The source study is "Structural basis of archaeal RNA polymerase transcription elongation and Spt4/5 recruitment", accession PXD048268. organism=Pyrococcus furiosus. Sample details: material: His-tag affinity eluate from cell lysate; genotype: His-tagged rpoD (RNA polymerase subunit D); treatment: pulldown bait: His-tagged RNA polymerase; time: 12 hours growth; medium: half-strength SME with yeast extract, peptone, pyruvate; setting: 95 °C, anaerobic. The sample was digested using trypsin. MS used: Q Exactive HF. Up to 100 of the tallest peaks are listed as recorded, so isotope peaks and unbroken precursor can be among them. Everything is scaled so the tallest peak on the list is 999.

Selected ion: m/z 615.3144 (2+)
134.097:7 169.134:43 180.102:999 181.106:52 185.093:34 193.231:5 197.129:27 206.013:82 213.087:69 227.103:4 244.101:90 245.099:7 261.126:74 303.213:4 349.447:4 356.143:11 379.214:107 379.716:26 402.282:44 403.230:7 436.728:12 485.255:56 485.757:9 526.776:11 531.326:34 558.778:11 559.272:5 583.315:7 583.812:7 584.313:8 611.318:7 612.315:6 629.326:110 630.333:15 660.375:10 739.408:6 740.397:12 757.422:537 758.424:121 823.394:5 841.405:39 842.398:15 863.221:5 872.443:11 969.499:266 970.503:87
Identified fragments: 303.213: y2 +RK, 402.282: y3 +V, 531.326: y4 +E, 660.375: y5 +E, 757.422: y6 +P, 379.214: y6^2, 872.443: y7 +D, 436.728: y7^2, 969.499: y8 +P, 485.255: y8^2, 261.126: b2 +LM(ox), 739.408: y6-H2O, 740.397: y6-NH3, 197.129: b2-CH4SO, 583.315: prec-CH4SO^2, 185.093: int PD-CO, 213.087: int PD, 227.103: int PE, 356.143: int PEE, 611.318: int PEEVR, 379.716: y6^2+i, 485.757: y8^2+i, 583.812: prec-CH4SO^2+i, 584.313: prec-CH4SO^2+2i, 758.424: y6+i, 970.503: y8+i
Best hit: LM(ox)PDPEEVRK
ID confidence: 99%
Mods: oxidation on M2 | Formula: C52H88N14O18S | Bond coverage: 7 of 9 | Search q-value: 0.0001 | Precursor neutral mass: 1228.614 Da